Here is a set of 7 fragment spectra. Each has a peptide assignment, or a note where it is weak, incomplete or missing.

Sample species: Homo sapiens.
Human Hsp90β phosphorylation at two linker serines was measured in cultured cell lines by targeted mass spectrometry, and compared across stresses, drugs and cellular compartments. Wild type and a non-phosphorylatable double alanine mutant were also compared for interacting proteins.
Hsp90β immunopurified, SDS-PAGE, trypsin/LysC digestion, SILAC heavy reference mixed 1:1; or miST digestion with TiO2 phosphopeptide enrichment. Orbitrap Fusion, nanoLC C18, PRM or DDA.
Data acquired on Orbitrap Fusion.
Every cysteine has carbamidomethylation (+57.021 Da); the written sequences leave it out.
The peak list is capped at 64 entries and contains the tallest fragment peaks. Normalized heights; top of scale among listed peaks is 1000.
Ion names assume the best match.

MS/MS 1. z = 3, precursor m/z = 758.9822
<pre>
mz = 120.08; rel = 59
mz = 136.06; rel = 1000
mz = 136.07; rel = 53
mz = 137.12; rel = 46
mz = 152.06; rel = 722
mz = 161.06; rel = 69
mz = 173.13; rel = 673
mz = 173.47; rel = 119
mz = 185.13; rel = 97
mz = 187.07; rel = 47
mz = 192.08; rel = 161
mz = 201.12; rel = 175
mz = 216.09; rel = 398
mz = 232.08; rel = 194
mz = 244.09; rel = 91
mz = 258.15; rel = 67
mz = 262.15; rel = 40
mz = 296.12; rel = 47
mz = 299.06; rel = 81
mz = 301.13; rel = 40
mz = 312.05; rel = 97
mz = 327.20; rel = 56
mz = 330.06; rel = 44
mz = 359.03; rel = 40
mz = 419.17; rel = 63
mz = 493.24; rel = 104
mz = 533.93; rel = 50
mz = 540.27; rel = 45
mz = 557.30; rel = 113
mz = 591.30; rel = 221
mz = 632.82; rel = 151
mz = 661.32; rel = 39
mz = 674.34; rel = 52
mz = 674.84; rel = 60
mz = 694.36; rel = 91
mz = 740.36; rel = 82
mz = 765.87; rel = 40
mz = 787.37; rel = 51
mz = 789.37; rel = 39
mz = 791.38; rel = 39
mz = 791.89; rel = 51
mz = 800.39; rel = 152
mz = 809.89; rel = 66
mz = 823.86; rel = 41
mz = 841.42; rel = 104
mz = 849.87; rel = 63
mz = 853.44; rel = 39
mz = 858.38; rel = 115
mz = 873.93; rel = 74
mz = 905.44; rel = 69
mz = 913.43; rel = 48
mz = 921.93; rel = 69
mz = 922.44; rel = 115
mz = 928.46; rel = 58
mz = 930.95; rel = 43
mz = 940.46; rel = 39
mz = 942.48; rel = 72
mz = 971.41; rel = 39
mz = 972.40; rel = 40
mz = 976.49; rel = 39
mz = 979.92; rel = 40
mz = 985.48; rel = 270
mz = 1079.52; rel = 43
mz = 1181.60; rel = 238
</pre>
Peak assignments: 185.13 = y1+ +R(+10) | 327.20 = y3+ +AA | 557.30 = y5+ +TE | 694.36 = y6+ +H | 841.42 = y7+ +F | 928.46 = y8+ +S | 985.48 = y9+ +G | 493.24 = y9++ | 1181.60 = y11+ +PV | 591.30 = y11++ | 789.37 = y15++ | 201.12 = b2+ +SL | 258.15 = b3+ +G | 540.27 = y5-NH3+ | 632.82 = y12-H3PO4++ | 740.36 = y15-H3PO4++ | 823.86 = y16-H3PO4++ | 972.40 = y18-NH3++ | 173.13 = a2+ | 244.09 = int. GGE | 120.08 = immonium F
Top hit: SLGGESS(ph)GGTT(ph)PVGSFHTEAAR(+10), probability 75% or SLGGES(ph)SGGTT(ph)PVGSFHTEAAR(+10), probability 20%
Positional isomers that this scan does not fully resolve.
Observed mass: 2273.925 Da

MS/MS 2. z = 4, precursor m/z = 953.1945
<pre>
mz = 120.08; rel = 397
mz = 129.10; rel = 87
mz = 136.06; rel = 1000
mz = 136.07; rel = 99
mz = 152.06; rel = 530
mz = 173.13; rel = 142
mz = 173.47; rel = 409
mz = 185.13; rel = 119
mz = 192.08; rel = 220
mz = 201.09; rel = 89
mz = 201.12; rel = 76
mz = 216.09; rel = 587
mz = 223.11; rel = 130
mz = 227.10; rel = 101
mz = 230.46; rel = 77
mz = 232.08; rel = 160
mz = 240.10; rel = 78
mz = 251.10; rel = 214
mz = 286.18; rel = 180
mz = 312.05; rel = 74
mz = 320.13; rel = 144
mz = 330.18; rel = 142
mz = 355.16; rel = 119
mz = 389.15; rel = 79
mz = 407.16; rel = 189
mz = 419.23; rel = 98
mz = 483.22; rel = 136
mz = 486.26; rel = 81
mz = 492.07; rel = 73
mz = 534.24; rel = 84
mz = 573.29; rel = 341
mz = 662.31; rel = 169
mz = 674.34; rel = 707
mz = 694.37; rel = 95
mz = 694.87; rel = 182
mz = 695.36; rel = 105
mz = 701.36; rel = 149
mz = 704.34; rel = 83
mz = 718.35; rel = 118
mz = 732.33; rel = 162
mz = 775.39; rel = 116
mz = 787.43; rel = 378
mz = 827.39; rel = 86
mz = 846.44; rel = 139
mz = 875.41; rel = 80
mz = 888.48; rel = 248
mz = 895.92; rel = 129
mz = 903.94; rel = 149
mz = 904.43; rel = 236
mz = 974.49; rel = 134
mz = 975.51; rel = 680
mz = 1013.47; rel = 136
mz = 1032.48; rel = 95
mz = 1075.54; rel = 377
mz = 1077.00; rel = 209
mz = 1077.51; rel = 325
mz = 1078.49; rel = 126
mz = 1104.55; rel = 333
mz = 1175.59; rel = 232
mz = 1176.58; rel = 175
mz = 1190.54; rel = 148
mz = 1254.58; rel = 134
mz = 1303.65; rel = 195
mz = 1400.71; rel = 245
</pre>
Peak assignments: 185.13 = y1+ +R(+10) | 286.18 = y2+ +T | 486.26 = y4+ +AE | 573.29 = y5+ +S | 674.34 = y6+ +T | 787.43 = y7+ +L | 888.48 = y8+ +T | 975.51 = y9+ +S | 1104.55 = y10+ +E | 1175.59 = y11+ +A | 1303.65 = y12+ +Q | 201.12 = b2+ +LS | 419.23 = b4+ +FA | 1075.54 = b10+ | 1077.00 = b19++ | 330.18 = b3-H2O+ | 173.13 = a2+ | 355.16 = int. QPE | 483.22 = int. QPEQ | 120.08 = immonium F | 1077.51 = b19++ iso1
Top hit: LSFASETPLEK(+8)EPHS(ph)PADQPEQQAESTLTSAETR(+10), probability 40% or LSFASET(ph)PLEK(+8)EPHSPADQPEQQAESTLTSAETR(+10), probability 35% or LSFAS(ph)ETPLEK(+8)EPHSPADQPEQQAESTLTSAETR(+10), probability 15%
Positional isomers that this scan does not fully resolve.
Observed mass: 3808.749 Da

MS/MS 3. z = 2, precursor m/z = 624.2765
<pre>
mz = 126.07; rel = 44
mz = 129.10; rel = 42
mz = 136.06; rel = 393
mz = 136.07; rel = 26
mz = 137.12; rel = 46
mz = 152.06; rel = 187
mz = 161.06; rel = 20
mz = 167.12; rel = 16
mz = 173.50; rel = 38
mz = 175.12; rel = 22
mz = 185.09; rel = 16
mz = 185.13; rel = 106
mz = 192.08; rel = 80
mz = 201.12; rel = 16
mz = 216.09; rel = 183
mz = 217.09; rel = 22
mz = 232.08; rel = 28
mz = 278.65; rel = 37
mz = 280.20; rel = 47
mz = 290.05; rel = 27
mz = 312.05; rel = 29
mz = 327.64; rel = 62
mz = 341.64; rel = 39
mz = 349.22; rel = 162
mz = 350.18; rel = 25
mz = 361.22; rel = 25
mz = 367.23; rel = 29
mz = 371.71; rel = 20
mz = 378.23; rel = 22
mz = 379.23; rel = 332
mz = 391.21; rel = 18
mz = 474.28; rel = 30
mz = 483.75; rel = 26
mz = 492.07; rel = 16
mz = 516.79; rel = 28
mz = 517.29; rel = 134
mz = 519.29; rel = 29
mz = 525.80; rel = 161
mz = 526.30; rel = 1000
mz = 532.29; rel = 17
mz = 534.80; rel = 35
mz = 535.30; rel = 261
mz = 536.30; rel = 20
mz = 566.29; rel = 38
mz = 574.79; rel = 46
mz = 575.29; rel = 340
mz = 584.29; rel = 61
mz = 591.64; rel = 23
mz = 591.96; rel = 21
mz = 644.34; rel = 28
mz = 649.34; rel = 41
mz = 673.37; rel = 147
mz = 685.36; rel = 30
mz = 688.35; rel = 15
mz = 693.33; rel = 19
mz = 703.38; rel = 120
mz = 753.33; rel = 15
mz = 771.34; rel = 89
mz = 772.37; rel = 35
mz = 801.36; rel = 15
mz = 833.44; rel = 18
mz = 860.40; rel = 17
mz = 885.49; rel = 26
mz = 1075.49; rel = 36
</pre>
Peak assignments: 185.13 = y1+ +R(+10) | 379.23 = y3+ +PP | 801.36 = y7+ | 280.20 = b2+ +R(+10)L | 167.12 = y1-H2O+ | 361.22 = y3-H2O+ | 519.29 = y5-H3PO4+ | 703.38 = y7-H3PO4+ | 349.22 = b3-H3PO4+ | 771.34 = b7-H3PO4+ | 575.29 = parent-H3PO4++
Top hit: R(+10)LS(ph)PSAS(ph)PPR(+10), probability 95%
Error: +0.7 ppm
Observed mass: 1246.538 Da

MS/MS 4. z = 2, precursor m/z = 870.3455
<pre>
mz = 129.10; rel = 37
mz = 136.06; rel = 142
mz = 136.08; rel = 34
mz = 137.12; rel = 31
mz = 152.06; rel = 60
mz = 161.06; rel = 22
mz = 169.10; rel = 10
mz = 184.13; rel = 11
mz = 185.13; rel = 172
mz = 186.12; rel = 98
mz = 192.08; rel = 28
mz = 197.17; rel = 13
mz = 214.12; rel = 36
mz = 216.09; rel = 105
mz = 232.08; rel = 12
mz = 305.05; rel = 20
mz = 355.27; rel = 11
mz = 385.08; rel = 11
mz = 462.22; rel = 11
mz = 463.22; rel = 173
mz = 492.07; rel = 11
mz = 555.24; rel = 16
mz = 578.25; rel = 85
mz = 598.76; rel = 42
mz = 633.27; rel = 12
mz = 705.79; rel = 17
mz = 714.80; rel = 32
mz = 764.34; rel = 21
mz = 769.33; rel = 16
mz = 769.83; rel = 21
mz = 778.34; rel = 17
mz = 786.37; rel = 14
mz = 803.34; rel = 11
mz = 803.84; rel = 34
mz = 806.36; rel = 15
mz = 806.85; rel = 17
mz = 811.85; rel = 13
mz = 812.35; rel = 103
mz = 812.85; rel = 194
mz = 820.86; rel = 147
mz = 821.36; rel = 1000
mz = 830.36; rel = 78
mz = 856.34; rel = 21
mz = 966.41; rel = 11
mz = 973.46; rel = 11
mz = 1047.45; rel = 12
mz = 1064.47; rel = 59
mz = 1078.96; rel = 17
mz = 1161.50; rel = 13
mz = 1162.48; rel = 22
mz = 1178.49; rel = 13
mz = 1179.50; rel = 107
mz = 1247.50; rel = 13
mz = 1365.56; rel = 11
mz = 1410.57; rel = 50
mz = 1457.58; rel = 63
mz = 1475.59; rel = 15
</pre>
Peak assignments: 185.13 = y1+ +R(+10) | 463.22 = y3+ +YD | 578.25 = y4+ +D | 856.34 = y6+ +YD | 555.24 = y8++ +SR(+10) | 598.76 = y9++ +S | 214.12 = b2+ +NV | 1178.49 = y9-H2O+ | 633.27 = y10-H3PO4++ | 714.80 = y11-H3PO4++ | 764.34 = y12-H3PO4++ | 1064.47 = b9-H3PO4+ | 1179.50 = b10-H3PO4+ | 1457.58 = b12-H3PO4+ | 186.12 = a2+ | 821.36 = parent-H3PO4++ | 136.08 = immonium Y
Top hit: NVYS(ph)SSR(+10)YDDYDR(+10), probability 85% or NVYSS(ph)SR(+10)YDDYDR(+10), probability 10%
Positional isomers that this scan does not fully resolve.
Error: +1.5 ppm
Observed mass: 1738.676 Da

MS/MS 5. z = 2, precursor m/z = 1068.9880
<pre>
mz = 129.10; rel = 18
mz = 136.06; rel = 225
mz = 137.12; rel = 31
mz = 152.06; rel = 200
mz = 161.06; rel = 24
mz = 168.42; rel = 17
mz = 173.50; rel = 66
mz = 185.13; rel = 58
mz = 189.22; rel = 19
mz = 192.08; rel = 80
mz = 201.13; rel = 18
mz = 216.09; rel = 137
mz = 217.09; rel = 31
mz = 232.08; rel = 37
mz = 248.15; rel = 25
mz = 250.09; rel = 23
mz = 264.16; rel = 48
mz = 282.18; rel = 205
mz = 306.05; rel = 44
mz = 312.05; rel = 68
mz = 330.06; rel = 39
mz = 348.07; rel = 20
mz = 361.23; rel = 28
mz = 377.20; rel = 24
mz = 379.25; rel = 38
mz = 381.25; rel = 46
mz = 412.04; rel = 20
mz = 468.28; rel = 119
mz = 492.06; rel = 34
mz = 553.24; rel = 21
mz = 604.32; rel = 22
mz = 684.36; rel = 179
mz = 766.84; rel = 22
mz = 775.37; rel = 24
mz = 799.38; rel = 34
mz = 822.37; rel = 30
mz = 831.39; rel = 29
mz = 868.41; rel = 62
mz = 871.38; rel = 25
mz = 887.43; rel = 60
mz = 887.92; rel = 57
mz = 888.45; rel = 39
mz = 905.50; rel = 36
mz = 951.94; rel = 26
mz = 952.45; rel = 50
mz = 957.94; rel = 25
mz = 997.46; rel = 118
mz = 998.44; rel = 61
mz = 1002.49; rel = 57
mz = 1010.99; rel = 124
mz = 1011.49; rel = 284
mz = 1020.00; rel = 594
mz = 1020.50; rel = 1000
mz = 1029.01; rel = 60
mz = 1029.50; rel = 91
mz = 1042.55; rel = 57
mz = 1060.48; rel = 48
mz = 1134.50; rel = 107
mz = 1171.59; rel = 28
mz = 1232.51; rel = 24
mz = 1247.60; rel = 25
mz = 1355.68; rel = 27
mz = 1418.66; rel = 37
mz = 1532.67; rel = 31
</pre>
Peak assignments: 185.13 = y1+ +R(+10) | 282.18 = y2+ +P | 381.25 = y3+ +V | 468.28 = y4+ +S | 684.36 = y6+ +SE | 799.38 = y7+ +D | 1232.51 = y10+ +HES(ph) | 379.25 = b3+ +K(+8)EI | 905.50 = b8+ | 1042.55 = b9+ +H | 1171.59 = b10+ +E | 868.41 = y8-H3PO4+ | 997.46 = y9-H3PO4+ | 1134.50 = y10-H3PO4+ | 1247.60 = y11-H3PO4+ | 1418.66 = y13-H3PO4+ | 1532.67 = y14-H3PO4+ | 766.84 = y14-H3PO4++ | 887.43 = y16-H3PO4++ | 951.94 = y17-H3PO4++ | 248.15 = b2-H2O+ | 361.23 = b3-H2O+ | 604.32 = b5-NH3+ | 775.37 = b7-NH3+ | 1020.00 = parent-H3PO4++ | 1060.48 = parent-NH3++ | 887.92 = y16-H3PO4++ iso1 | 952.45 = y17-H3PO4++ iso1 | 1020.50 = parent-H3PO4++ iso1
Top hit: K(+8)EIQNGNLHES(ph)DSESVPR(+10), probability 99%
Error: +0.5 ppm
Observed mass: 2135.961 Da

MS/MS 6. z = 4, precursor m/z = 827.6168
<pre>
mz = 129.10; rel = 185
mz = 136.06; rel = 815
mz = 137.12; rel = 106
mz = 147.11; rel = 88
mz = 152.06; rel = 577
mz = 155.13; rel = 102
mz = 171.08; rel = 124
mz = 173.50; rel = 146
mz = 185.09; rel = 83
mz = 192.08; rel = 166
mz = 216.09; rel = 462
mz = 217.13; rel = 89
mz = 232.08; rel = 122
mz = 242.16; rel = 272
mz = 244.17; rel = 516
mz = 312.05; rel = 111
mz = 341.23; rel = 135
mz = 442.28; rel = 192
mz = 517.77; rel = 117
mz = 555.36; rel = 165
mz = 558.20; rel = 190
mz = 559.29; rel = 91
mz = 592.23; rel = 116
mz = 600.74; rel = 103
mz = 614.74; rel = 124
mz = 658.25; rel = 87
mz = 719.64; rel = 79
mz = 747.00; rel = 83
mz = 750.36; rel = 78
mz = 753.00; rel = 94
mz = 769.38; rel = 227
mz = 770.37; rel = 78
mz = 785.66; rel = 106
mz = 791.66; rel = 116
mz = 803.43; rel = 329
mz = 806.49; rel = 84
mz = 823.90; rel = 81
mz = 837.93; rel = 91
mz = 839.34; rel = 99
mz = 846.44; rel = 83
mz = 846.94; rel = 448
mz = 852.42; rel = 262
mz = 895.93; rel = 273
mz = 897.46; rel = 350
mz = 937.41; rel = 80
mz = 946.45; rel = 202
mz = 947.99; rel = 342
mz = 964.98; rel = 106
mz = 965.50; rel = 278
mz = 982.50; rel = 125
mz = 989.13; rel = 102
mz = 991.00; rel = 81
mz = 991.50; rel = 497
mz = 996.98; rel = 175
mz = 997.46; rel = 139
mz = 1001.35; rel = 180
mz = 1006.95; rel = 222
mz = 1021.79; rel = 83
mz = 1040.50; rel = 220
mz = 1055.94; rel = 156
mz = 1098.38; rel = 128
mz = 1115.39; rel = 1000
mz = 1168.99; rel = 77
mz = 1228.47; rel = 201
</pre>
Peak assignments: 155.13 = y1+ +K(+8) | 242.16 = y2+ +S | 341.23 = y3+ +V | 442.28 = y4+ +T | 555.36 = y5+ +I | 806.49 = y7+ +K(+8)D | 750.36 = y13++ | 823.90 = y14++ +F | 852.42 = y15++ +G | 895.93 = y16++ +S | 946.45 = y17++ +T | 996.98 = y18++ +T | 1040.50 = y19++ +S | 1001.35 = b9+ | 1115.39 = b10+ +N | 558.20 = b10++ | 1228.47 = b11+ +I | 614.74 = b11++ | 658.25 = b12++ +S | 137.12 = y1-H2O+ | 803.43 = y15-H3PO4++ | 846.94 = y16-H3PO4++ | 897.46 = y17-H3PO4++ | 947.99 = y18-H3PO4++
Top hit: DSTSQHDDDNISTTSGFS(ph)SR(+10)ASDK(+8)DITVSK(+8), probability 35% or DSTSQHDDDNISTTSGFSS(ph)R(+10)ASDK(+8)DITVSK(+8), probability 30% or DSTSQHDDDNISTTSGFSSR(+10)AS(ph)DK(+8)DITVSK(+8), probability 30%
Positional isomers that this scan does not fully resolve.
Observed mass: 3306.438 Da

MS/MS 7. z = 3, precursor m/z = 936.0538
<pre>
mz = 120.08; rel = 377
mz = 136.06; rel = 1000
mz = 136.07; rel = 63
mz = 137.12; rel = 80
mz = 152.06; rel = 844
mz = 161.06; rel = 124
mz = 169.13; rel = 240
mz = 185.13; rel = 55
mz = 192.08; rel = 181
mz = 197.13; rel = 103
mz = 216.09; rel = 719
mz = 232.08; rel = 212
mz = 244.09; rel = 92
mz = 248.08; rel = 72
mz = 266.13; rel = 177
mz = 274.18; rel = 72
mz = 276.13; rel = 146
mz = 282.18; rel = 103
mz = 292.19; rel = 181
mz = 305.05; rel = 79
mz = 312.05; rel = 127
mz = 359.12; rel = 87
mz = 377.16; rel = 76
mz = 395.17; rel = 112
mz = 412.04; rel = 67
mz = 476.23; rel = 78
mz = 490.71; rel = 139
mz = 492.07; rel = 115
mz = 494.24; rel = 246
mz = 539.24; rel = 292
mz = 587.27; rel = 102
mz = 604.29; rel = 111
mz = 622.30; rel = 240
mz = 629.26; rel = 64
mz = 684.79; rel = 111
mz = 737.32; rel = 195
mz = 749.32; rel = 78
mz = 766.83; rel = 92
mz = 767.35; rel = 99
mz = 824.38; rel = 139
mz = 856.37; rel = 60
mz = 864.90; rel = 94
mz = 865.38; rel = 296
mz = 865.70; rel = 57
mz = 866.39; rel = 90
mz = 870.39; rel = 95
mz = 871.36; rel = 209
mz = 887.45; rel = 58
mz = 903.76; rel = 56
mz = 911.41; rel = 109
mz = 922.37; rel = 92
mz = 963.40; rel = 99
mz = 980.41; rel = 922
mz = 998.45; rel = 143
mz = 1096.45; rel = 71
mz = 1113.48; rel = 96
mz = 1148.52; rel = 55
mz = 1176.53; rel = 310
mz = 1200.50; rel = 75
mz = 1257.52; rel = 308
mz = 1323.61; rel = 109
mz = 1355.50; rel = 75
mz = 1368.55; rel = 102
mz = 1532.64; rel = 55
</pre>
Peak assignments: 292.19 = y2+ +HK(+8) | 922.37 = y7+ | 1355.50 = y12+ | 266.13 = b2+ +HQ | 395.17 = b3+ +E | 494.24 = b4+ +V | 622.30 = b5+ +Q | 737.32 = b6+ +D | 865.38 = b7+ +Q | 980.41 = b8+ +D | 490.71 = b8++ | 539.24 = b9++ +P | 1176.53 = b10+ +V | 1323.61 = b11+ +F | 137.12 = y1-H2O+ | 274.18 = y2-H2O+ | 767.35 = y6-H3PO4+ | 824.38 = y7-H3PO4+ | 911.41 = y8-H3PO4+ | 998.45 = y9-H3PO4+ | 1113.48 = y10-H3PO4+ | 1257.52 = y12-H3PO4+ | 629.26 = y12-H3PO4++ | 1532.64 = y14-H3PO4+ | 766.83 = y14-H3PO4++ | 864.90 = y16-H3PO4++ | 377.16 = b3-H2O+ | 604.29 = b5-H2O+ | 169.13 = int. PV-CO | 197.13 = int. PV | 244.09 = int. QD | 276.13 = int. FQ | 359.12 = int. DQD | 120.08 = immonium F | 136.07 = immonium Y | 866.39 = b7+ iso1
Top hit: HQEVQDQDPVFQGSDSSGYQS(ph)DHK(+8), probability 99%
Error: +0.0 ppm
Observed mass: 2805.140 Da